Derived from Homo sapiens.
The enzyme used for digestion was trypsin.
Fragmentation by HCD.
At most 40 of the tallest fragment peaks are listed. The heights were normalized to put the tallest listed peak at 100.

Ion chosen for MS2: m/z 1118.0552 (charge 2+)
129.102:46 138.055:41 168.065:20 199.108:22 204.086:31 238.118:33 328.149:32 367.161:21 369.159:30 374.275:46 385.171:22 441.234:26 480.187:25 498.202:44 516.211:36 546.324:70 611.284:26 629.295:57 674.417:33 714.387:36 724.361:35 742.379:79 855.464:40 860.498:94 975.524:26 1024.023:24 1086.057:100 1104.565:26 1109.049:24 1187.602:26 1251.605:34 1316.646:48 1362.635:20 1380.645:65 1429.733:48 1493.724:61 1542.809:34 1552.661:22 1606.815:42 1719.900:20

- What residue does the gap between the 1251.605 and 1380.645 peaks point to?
  The gap is 129.040, which matches glutamate (E), residue mass 129.043.

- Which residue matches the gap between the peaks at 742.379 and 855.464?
  The gap comes to 113.085. The residue that fits is leucine or isoleucine (L/I), residue mass 113.084.

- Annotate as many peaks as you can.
  129.102	y1-H2O
199.108	PT internal
328.149	PTE internal
369.159	b4-H2O
374.275	y3
385.171	GPTE internal
441.234	PTEL internal
498.202	b5-H2O
516.211	b5
546.324	y5
611.284	b6-H2O
629.295	b6
674.417	y6
714.387	a7
742.379	b7
855.464	b8
860.498	y7
975.524	y8
1024.023	y17++
1086.057	prec-CH4SO++
1104.565	y9
1109.049	prec-H2O++
1187.602	y10-CH4SO
1251.605	y10
1316.646	y11-CH4SO
1362.635	y11-H2O
1380.645	y11
1429.733	y12-CH4SO
1493.724	y12
1542.809	y13-CH4SO
1606.815	y13
1719.900	y14

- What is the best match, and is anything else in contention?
  1. MGPTELLIEM[Oxidation]EDWKGDKVK (confidence 0.99)

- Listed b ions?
  b5, b6, b7 and b8.

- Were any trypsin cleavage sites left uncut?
  2, on the C-terminal side of K14 and K17.

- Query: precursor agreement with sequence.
  The calculated m/z is 1118.0554, so the error is -0.2 ppm.

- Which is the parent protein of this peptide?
  Fibrinogen beta chain (FGB, P02675), residues 335 to 353.